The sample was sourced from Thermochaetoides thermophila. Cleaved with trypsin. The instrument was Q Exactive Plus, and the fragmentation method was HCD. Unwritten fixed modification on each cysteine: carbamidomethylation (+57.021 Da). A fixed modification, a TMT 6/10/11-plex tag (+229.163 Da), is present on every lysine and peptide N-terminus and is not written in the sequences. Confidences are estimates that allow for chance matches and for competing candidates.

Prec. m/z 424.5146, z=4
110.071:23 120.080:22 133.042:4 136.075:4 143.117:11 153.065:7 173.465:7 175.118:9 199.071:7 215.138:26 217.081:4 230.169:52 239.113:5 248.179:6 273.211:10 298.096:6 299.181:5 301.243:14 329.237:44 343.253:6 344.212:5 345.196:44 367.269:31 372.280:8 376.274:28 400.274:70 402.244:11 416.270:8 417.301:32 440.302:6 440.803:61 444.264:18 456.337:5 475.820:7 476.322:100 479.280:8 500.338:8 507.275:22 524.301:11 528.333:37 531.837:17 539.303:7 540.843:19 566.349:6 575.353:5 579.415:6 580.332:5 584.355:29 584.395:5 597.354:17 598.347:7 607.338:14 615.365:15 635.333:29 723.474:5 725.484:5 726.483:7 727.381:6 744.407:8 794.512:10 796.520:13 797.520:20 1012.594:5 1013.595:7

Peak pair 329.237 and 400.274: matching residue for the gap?
The observed gap, 71.037, agrees with the residue mass of alanine (A), 71.037.

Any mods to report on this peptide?
Nope.

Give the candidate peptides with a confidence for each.
VAQSEAFKK
Match probability: 99%

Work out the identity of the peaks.
120.08: F immonium | 199.07: int. SE-18 | 217.08: int. SE | 230.17: cleaved tag | 301.24: a1 | 329.24: b1 | 367.27: y2(2+) | 372.28: a2 | 376.27: y1 | 400.27: b2 | 440.80: y3(2+) | 476.32: y4(2+) | 500.34: a3 | 528.33: b3 | 531.84: y5-18(2+) | 540.84: y5(2+) | 575.35: y6-18(2+) | 584.36: y6(2+) | 597.35: b4-18 | 615.37: b4 | 727.38: b5-17 | 744.41: b5

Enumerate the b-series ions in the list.
b1, b2, b3, b4 and b5.